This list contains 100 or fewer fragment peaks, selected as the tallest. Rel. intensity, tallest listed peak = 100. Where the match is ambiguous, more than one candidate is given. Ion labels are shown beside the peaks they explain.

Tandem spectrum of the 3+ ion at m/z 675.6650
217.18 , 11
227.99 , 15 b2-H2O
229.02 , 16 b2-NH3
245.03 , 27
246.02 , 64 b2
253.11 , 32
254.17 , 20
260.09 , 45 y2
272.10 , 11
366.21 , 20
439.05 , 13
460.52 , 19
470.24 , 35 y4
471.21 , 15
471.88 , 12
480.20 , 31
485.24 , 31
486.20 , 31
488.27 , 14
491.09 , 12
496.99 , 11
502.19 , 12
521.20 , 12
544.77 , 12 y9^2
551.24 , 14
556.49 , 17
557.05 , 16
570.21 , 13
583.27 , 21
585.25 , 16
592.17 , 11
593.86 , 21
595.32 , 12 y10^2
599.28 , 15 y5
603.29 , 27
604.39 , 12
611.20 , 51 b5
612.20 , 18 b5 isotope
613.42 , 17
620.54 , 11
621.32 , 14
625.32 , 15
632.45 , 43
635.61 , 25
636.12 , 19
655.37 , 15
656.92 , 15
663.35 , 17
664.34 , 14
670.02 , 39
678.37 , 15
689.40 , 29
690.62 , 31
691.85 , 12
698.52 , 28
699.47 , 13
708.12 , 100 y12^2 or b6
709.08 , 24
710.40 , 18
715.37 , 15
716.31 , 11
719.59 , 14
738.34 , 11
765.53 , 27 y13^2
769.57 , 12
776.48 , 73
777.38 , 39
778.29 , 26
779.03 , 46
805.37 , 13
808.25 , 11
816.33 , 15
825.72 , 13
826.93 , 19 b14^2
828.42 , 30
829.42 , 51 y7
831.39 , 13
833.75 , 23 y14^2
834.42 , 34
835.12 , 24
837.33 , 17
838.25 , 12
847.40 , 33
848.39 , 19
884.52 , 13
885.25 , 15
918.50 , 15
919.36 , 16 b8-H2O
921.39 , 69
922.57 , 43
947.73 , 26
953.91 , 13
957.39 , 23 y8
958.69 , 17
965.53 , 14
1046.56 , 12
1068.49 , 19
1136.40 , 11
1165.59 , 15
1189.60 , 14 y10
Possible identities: {"MNIHDPQTMKDDEPLLK": "high, 99%"}
Precursor mass error: +1.2 ppm; Backbone bonds with an ion: 12 of 16; Observed mass: 2023.973 Da; Order not fixed by the main ion series: M1-N2, P6-Q7, L16-K17

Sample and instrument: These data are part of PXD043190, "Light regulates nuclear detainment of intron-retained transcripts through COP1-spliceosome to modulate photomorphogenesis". This one is from Arabidopsis thaliana. Sample conditions: genotype: DCS6 overexpression (YFP tag); treatment: immunoprecipitation bait DCS6 (YFP tag). The peptides result from digestion with trypsin. Instrument: Orbitrap Fusion, HCD. Fragment masses are of low resolution, good to about 0.5 m/z.